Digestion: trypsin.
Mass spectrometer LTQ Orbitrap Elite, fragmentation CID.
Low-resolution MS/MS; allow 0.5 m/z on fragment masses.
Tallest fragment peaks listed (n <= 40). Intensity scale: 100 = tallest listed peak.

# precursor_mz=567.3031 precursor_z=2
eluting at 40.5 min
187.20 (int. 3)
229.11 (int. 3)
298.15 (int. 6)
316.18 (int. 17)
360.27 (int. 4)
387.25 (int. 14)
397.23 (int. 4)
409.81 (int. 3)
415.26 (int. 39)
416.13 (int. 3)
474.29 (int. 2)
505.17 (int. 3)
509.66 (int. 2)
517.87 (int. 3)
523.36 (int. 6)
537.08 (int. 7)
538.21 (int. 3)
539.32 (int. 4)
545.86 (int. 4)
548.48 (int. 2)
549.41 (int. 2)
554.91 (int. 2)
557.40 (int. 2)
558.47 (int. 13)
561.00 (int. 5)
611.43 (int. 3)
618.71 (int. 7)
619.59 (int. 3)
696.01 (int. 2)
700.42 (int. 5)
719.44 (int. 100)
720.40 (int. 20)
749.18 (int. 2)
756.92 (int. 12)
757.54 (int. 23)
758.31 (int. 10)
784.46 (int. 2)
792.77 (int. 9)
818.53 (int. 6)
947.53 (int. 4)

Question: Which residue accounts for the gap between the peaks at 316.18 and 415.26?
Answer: Taking the difference yields 99.08, in agreement with valine (V), residue mass 99.07.

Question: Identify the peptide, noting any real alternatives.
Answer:
#1 VSEVPVSFNR, probability 99%

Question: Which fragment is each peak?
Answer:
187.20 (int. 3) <b2>
229.11 (int. 3) <?>
298.15 (int. 6) <b3-H2O>
316.18 (int. 17) <b3>
360.27 (int. 4) <y6^2>
387.25 (int. 14) <a4>
397.23 (int. 4) <b4-H2O>
409.81 (int. 3) <y7^2>
415.26 (int. 39) <b4>
416.13 (int. 3) <b4 iso1>
474.29 (int. 2) <?>
505.17 (int. 3) <?>
509.66 (int. 2) <?>
517.87 (int. 3) <y9^2>
523.36 (int. 6) <y4>
537.08 (int. 7) <?>
538.21 (int. 3) <?>
539.32 (int. 4) <?>
545.86 (int. 4) <?>
548.48 (int. 2) <?>
549.41 (int. 2) <?>
554.91 (int. 2) <?>
557.40 (int. 2) <?>
558.47 (int. 13) <p-H2O^2>
561.00 (int. 5) <?>
611.43 (int. 3) <b6>
618.71 (int. 7) <?>
619.59 (int. 3) <?>
696.01 (int. 2) <?>
700.42 (int. 5) <?>
719.44 (int. 100) <y6>
720.40 (int. 20) <y6 iso1>
749.18 (int. 2) <?>
756.92 (int. 12) <?>
757.54 (int. 23) <?>
758.31 (int. 10) <?>
784.46 (int. 2) <?>
792.77 (int. 9) <?>
818.53 (int. 6) <y7>
947.53 (int. 4) <y8>